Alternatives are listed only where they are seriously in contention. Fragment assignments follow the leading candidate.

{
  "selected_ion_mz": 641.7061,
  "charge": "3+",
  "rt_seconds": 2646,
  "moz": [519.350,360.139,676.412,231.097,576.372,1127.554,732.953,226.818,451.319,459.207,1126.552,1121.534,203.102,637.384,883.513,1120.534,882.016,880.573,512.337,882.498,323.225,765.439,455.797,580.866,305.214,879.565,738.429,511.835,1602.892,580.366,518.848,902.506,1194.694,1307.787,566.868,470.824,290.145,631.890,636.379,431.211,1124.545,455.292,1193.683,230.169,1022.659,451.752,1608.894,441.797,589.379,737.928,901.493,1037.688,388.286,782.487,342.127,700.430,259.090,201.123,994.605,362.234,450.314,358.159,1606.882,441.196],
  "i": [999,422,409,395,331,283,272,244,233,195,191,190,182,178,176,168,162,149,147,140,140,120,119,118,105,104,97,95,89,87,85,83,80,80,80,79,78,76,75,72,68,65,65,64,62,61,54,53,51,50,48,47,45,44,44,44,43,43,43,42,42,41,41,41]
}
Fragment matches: 451.32 is y1 | 470.82 is y3^2+ | 1037.69 is y4 | 519.35 is y4^2+ | 576.37 is y5^2+ | 676.41 is y7^2+ | 732.95 is y8^2+ | 782.49 is y9^2+ | 231.10 is b2 | 360.14 is b3 | 459.21 is b4 | 631.89 is y6-H2O^2+ | 342.13 is b3-H2O | 441.20 is b4-H2O | 203.10 is a2 | 431.21 is a4 | 259.09 is int EE | 358.16 is int EEV | 305.21 is whole tag
First choice: TEEVIAENPGK[+304.2071]K[+304.2071] (0.99)
Mods: a TMTpro tag on K11 and a TMTpro tag on K12
Precursor mass error: -0.3 ppm
Stretches of unproven order: T1-E2, A6-E7, G10-K11

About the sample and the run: Proteins were subjected to digestion with trypsin. Instrument for these spectra: Orbitrap Fusion Lumos.